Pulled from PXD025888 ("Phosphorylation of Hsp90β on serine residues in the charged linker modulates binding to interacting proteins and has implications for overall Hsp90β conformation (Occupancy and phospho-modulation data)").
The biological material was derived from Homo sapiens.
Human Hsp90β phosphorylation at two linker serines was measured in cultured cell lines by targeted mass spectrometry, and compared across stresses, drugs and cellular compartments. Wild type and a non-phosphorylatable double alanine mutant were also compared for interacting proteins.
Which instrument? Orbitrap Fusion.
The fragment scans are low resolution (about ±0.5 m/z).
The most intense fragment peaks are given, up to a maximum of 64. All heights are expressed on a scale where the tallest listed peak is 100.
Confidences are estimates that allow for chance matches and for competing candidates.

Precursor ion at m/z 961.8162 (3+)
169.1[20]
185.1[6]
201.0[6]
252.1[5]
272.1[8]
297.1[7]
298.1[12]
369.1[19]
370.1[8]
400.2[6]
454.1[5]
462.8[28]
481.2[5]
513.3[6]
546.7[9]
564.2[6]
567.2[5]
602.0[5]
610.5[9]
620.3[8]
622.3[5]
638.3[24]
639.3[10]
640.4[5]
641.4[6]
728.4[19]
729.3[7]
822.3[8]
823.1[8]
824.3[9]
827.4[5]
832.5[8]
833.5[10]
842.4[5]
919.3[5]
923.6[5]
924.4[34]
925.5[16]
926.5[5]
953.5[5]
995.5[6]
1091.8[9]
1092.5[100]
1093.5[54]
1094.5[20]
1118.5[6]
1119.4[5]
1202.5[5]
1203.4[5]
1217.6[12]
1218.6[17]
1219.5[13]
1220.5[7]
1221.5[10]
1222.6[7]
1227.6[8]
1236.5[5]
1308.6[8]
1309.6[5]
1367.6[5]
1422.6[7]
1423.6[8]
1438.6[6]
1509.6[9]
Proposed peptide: PAEAPTAPSPAQTLENSEPAPVSQLQSR[Label:13C(6)15N(4)]
Certainty: confident
Theoretical neutral mass: 2882.4285 Da | Explained intensity: 67% | Species: Homo sapiens | Precursor neutral mass: 2882.427 Da | Order taken from the database: P1-A2, P5-T6, P8-S9, A11-Q12, T13-E15
Explained peaks: 169.1: b2+, 185.1: y1+, 272.1: y2+, 298.1: b3+, 369.1: b4+, 400.2: y3+, 462.8: y8++, 513.3: y4+, 546.7: y10++, 567.2: b6+, 620.3: b7-H2O+, 638.3: b7+, 639.3: b7+ M+1, 641.4: y5+, 728.4: y6+, 729.3: y6+ M+1, 822.3: b9+, 827.4: y7+, 919.3: b10+, 924.4: y8+, 925.5: y8+ M+1, 995.5: y9+, 1092.5: y10+, 1093.5: y10+ M+1, 1118.5: b12+, 1202.5: b13-NH3+, 1203.4: b13-NH3+ M+1, 1221.5: y11+, 1222.6: y11+ M+1, 1308.6: y12+, 1309.6: y12+ M+1, 1422.6: y13+, 1423.6: y13+ M+1